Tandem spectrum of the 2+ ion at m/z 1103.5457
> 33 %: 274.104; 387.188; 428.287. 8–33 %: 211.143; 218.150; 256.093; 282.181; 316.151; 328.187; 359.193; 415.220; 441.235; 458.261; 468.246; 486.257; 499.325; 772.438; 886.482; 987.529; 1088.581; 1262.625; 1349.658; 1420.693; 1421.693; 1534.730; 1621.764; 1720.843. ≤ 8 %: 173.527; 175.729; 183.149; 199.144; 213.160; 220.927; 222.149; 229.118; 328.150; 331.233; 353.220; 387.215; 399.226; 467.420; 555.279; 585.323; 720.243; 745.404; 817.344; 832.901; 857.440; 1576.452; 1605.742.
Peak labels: 218.150 y2 +AK, 331.233 y3 +L, 428.287 y4 +P, 499.325 y5 +A, 772.438 y7 +C[Carbamidomethyl]L, 886.482 y8 +N, 987.529 y9 +T, 1088.581 y10 +T, 1262.625 y11 +C[Propionamide], 1349.658 y12 +S, 1420.693 y13 +A, 1534.730 y14 +N, 1621.764 y15 +S, 1720.843 y16 +V, 274.104 b3 +ASD, 387.188 b4 +L, 486.257 b5 +V, 585.323 b6 +V, 857.440 b9 +SNA, 256.093 b3-H2O, 468.246 b5-H2O, 359.193 a4, 458.261 a5, 183.149 int. PL-CO, 199.144 int. VV, 211.143 int. PL, 213.160 int. LV, 229.118 int. DL, 282.181 int. LAP, 316.151 int. SDL, 328.187 int. DLV, 353.220 int. APLA, 415.220 int. SDLV, 1421.693 y13 M+1
Peptide call: ASDLVVSNASC[Propionamide]TTNC[Carbamidomethyl]LAPLAK
Confidence in the match: 90%
Elemental formula: C91H156N26O33S2 | Matched intensity: 88% | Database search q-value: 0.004 | Protein match: Glyceraldehyde-3-phosphate dehydrogenase (Fjoh_4590, A5FB24) | Measured neutral mass: 2205.077 Da | Residues whose order the peaks leave open: A1-D3, C15-L16, A20-K21

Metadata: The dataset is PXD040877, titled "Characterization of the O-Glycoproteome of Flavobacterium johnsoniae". The sample was prepared from Flavobacterium johnsoniae UW101. Experimental condition: strain: UW101; extract: SDS-PAGE gel bands, trypsin digest. Enzyme: trypsin. The instrument was Orbitrap Fusion Lumos.